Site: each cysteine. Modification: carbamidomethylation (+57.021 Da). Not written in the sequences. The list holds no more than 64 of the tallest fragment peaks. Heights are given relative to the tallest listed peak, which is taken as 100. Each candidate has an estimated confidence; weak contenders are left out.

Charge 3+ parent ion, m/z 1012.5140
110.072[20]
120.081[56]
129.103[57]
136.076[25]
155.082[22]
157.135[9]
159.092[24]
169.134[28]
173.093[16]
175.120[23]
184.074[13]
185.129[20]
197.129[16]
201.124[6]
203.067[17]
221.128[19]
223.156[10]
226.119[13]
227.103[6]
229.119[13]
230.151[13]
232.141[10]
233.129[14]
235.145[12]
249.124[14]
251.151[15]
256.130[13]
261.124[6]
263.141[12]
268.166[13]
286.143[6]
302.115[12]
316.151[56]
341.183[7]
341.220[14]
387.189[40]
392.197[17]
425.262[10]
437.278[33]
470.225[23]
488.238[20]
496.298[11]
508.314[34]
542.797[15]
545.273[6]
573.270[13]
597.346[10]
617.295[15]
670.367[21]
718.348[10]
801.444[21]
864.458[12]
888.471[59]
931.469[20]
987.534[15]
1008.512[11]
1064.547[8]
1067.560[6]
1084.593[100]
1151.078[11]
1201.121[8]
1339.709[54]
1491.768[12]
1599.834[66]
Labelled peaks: y10+ 1084.593; y15+ 1599.834; y8+ 888.471; b3+ 316.151; imm F 120.081; y13+ 1339.709; b4+ 387.189; int. PV-CO 169.134; imm Y 136.076; imm W 159.092; b5-H2O+ 470.225; y1+ 175.120; int. PG 155.082; y7+ 801.444; y13++ 670.367; int. IA 185.129; b5+ 488.238; imm H 110.072; int. TF-CO 221.128; b2+ 203.067; int. PV 197.129; int. AT 173.093; int. HL 251.151; b6-H2O+ 617.295; y10++ 542.797; y9+ 987.534; int. TF 249.124; int. PY-CO 233.129; int. DI 229.119; int. TK 230.151; int. PGT 256.130; y16++ 864.458; int. DW 302.115; y4+ 496.298; int. HL-CO 223.156; b7-H2O+ 718.348; y3+ 425.262; y5+ 597.346; int. IA-CO 157.135; y22++ 1201.121; int. PVSG 341.183; int. DI-CO 201.124; y10-NH3+ 1067.560; int. PY 261.124; int. GLD 286.143
Putative peptide: SDIATFTGLDWTKPYPGTPVSGFTAHLR
ID confidence: 0.99
Close rivals: none
Calculated mass: 3034.5189 Da | Bond coverage: 16 of 27 | Source protein: Uncharacterized protein (NCU09505, U9W2L5) | Organism: Neurospora crassa | Order not shown by the fragments: S1-D2, T7-T12, P14-Y15, P16-T18, G22-F23, H26-L27

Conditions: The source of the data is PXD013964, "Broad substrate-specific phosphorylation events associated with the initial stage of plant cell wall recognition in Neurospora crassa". The origin of the sample is Neurospora crassa. Experimental condition: strain: FGSC 2489; genotype: wild type; medium: Vogel's salts, pre-grown on 2% sucrose; treatment: cellobiose; dose: 0.5%; time: 2 minute. Digestion enzyme: trypsin. Instrument of acquisition: Q Exactive.